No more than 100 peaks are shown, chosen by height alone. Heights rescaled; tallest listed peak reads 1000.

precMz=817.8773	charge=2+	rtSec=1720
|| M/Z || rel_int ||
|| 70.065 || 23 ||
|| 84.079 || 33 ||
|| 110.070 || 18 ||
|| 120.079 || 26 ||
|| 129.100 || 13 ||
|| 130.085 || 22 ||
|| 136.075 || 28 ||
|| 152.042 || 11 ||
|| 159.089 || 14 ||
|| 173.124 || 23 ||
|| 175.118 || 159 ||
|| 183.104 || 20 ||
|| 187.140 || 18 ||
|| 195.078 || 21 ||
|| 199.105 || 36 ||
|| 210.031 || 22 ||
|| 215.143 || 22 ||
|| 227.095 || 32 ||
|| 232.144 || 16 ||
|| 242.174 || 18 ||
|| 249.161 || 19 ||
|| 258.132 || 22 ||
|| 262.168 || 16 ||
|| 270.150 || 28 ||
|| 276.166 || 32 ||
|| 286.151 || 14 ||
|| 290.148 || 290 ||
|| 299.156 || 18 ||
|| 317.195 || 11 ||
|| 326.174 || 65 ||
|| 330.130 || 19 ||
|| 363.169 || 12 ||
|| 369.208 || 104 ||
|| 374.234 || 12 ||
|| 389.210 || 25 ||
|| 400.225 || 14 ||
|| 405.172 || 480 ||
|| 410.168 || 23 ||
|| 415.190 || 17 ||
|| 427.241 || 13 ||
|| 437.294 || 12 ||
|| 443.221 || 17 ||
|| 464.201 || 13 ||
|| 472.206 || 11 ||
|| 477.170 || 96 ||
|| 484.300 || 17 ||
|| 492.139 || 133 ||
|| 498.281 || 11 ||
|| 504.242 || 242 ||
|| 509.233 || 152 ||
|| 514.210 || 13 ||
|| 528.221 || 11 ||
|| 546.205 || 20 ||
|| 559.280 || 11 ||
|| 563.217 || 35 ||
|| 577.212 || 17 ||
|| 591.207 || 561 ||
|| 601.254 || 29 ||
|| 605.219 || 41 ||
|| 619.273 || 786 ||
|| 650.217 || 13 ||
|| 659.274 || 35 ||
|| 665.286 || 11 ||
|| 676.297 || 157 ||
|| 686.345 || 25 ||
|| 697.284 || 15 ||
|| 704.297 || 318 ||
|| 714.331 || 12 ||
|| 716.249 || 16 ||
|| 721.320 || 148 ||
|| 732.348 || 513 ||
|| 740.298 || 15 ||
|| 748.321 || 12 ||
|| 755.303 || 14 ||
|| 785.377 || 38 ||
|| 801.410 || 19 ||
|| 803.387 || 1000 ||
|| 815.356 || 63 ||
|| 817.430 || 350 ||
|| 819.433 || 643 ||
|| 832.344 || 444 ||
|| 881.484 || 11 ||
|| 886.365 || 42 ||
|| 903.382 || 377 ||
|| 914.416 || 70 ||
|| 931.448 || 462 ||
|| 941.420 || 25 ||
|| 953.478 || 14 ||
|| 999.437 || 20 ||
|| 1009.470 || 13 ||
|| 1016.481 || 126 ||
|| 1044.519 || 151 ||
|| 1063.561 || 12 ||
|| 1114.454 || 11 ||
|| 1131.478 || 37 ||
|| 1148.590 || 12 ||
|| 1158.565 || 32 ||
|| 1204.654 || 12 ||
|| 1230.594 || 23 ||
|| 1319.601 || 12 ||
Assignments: y1+ +R 175.118, y2+ +D 290.148, y3+ +D 405.172, y4+ +V 504.242, y5+ +D 619.273, y6+ +L 732.348, y7+ +A 803.387, y8+ +Q 931.448, y9+ +L 1044.519, y10+ +N 1158.565, b3+ +VPE 326.174, b4+ +C(+47.98) 477.170, b5+ +N 591.207, b6+ +L 704.297, b7+ +Q 832.344, b8+ +A 903.382, b9+ +L 1016.481, b10+ +D 1131.478, y5-H2O+ 601.254, y6-H2O+ 714.331, y7-H2O+ 785.377, y8-NH3+ 914.416, b8-NH3+ 886.365, b9-NH3+ 999.437, b10-NH3+ 1114.454, a6+ 676.297, internal DVD 330.130, internal PEC(+47.98)N 492.139, internal PEC(+47.98)NL 605.219, immonium P 70.065
Peptide: VPEC(+47.98)NLQALDVDDR 90%
PTMs: trioxidation on C4 | Error: +9.0 ppm | Bonds covered: 11 of 13 | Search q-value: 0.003 | From protein: Ankyrin repeat domain-containing protein 55 (ANKRD55, Q3KP44) | Organism: Homo sapiens | Precursor neutral mass: 1633.740 Da | Order not shown by the fragments: V1-E3

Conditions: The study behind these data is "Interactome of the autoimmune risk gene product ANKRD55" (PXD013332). In terms of species, the sample is from Homo sapiens. Sample conditions: strain: HEK293; material: cells; genotype: overexpression of FLAG-ANKRD55 isoform 001; extract: total protein extract, FLAG immunoprecipitate; method: nanoLC-MS/MS, LTQ Orbitrap XL, DDA CID. Digestion protease: trypsin. For these spectra the fragmentation method was CID.